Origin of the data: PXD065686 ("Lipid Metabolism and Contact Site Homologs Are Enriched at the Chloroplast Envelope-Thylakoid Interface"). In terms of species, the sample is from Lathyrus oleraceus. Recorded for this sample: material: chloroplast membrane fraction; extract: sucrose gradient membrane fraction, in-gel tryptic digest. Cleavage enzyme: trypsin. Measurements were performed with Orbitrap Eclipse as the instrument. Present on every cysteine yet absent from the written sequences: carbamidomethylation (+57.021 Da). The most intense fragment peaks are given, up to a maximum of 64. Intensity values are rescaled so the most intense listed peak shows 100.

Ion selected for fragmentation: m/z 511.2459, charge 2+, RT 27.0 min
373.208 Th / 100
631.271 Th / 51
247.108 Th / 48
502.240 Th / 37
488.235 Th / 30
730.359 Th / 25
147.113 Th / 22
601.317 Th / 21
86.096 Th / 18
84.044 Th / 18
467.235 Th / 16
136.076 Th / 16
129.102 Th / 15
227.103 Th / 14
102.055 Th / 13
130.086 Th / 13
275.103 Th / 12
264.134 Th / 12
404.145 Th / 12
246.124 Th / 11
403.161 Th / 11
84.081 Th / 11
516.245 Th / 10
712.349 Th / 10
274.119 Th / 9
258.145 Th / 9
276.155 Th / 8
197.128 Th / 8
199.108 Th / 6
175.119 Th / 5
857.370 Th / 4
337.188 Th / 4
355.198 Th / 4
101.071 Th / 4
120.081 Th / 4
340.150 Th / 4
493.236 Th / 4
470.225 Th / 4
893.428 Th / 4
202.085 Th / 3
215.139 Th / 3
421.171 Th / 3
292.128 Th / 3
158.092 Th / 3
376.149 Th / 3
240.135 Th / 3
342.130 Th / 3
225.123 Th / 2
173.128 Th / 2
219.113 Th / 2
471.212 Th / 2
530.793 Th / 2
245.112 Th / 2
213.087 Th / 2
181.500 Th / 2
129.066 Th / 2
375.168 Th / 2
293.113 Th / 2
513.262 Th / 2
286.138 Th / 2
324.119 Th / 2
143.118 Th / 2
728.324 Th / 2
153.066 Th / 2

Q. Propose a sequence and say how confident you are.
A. QYEIDPEK
Confidence: high, 99%
Also possible: none close

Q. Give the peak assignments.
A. 147.113 (y1); 276.155 (y2); 373.208 (y3); 488.235 (y4); 601.317 (y5); 730.359 (y6); 893.428 (y7); 292.128 (b2); 421.171 (b3); 129.102 (y1-18); 130.086 (y1-17); 258.145 (y2-18); 355.198 (y3-18); 470.225 (y4-18); 471.212 (y4-17); 712.349 (y6-18); 274.119 (b2-18); 275.103 (b2-17); 403.161 (b3-18); 404.145 (b3-17); 516.245 (b4-18); 631.271 (b5-18); 728.324 (b6-18); 857.370 (b7-18); 101.071 (a1); 264.134 (a2); 502.240 (precursor-18^2); 199.108 (internal-PE-28); 213.087 (internal-DP); 227.103 (internal-PE); 293.113 (internal-YE); 324.119 (internal-DPE-18); 342.130 (internal-DPE); 84.044 (immonium E-18); 84.081 (immonium K-17); 86.096 (immonium L/I); 102.055 (immonium E); 136.076 (immonium Y)